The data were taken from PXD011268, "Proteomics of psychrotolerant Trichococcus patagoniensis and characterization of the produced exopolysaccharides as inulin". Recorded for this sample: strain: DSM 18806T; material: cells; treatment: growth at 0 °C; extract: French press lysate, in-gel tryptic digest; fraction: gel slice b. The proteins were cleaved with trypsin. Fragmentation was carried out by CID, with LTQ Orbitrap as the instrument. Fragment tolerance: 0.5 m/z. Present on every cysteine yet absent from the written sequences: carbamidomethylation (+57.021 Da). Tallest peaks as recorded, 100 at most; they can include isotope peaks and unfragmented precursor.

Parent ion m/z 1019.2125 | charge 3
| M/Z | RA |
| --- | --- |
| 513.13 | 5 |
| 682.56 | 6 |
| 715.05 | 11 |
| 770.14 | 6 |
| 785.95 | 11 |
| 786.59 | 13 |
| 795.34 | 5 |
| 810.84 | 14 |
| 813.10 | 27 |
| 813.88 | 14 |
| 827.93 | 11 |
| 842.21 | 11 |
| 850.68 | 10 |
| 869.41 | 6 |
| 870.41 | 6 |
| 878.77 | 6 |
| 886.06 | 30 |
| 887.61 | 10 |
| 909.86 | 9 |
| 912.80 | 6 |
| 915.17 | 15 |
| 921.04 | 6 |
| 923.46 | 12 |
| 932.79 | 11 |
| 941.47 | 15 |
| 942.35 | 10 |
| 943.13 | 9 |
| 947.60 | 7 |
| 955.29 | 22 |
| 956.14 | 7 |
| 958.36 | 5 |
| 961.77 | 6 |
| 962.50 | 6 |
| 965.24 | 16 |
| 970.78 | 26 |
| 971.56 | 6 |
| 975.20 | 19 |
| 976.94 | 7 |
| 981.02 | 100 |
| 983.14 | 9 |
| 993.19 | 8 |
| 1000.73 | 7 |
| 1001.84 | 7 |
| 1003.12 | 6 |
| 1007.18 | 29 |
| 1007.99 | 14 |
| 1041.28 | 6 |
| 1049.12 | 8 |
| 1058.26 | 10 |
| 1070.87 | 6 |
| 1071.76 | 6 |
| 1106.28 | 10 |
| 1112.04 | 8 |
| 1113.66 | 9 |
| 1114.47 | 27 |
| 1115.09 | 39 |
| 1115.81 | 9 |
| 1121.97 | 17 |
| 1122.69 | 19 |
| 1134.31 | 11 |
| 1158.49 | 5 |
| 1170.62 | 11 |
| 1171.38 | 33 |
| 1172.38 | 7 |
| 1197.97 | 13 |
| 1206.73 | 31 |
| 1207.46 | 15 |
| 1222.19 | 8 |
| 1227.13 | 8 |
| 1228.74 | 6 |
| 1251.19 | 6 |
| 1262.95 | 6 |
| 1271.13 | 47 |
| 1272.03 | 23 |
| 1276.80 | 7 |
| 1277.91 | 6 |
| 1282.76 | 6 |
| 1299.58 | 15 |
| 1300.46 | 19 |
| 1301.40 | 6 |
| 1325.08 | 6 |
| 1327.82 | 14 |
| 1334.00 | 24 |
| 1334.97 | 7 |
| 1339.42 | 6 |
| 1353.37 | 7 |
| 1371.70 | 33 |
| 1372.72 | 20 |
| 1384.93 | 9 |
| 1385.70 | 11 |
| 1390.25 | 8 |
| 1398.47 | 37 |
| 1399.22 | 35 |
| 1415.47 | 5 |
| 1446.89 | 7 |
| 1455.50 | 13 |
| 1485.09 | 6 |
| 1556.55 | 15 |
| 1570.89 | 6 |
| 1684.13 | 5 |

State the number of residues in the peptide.
The peptide has 28 residues.

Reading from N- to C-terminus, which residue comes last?
K = lysine.

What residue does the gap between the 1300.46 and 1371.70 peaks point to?
Here the gap is 71.24, a match for alanine (A) with its residue mass of 71.04.

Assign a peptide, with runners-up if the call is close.
DGNDLEAISKAIEEAKAETEKPTLIEIK (confidence 99%)

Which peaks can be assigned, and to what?
- 715.05: b_7
- 785.95: y_14++
- 795.34: y_7-H2O
- 813.10: y_7
- 850.68: y_15++
- 915.17: b_9
- 923.46: y_8-H2O
- 932.79: b_26+++
- 941.47: y_8
- 942.35: y_8 13C
- 981.02: y_27+++
- 993.19: b_19++
- 1007.18: y_18++
- 1058.26: b_20++
- 1070.87: y_19++
- 1115.09: y_20++
- 1121.97: b_21++
- 1170.62: b_22++
- 1171.38: y_10
- 1172.38: y_10 13C
- 1206.73: y_22++
- 1271.13: y_23++
- 1300.46: y_11
- 1301.40: y_11 13C
- 1327.82: y_24++
- 1334.00: b_25++
- 1339.42: b_13-NH3
- 1371.70: y_12
- 1372.72: y_12 13C
- 1384.93: y_25++
- 1398.47: b_26++
- 1455.50: b_27++
- 1556.55: b_15

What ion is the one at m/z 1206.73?
m/z 1206.73 is y_22++: the last 22 residues (AISKAIEEAKAETEKPTLIEIK), charge 2+.

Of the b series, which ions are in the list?
b7, b9, b15, b19, b20, b21, b22, b25, b26 and b27.

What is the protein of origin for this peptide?
Transketolase (C8U37_12017, A0A2T5ID67), residues 219 to 246.